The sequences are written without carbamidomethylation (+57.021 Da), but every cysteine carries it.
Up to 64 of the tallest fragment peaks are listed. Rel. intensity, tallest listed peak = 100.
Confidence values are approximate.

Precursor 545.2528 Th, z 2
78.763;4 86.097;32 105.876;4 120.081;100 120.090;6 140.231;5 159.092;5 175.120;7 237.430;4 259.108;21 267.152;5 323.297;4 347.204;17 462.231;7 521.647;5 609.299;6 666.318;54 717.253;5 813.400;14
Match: [Acetyl]-SFFGFDATR
Confidence: almost certain, 99%
Theoretical neutral mass: 1088.4927 Da
Mass error: -1.5 ppm
Matched intensity: 74%
Bonds covered: 6 of 8
Order taken from the database: S1-F2, A7-T8
Assigned peaks: imm. F at 120.081, y1 at 175.120, b2-H2O at 259.108, y3 at 347.204, y4 at 462.231, y5 at 609.299, y6 at 666.318, y7 at 813.400

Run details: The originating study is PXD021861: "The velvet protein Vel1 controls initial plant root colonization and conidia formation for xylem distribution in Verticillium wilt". Source organism: Verticillium dahliae JR2. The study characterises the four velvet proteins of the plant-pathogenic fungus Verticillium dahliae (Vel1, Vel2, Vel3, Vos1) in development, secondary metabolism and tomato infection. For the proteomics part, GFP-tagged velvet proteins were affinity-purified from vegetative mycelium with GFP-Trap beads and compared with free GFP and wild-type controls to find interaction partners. Experimental condition: strain: JR2; material: mycelium; medium: potato dextrose medium; time: 72 h growth; extract: GFP-Trap affinity pull-down. enzyme=trypsin. Data acquired on Q Exactive HF. The software merged each recognised isotope cluster into one peak at charge 1.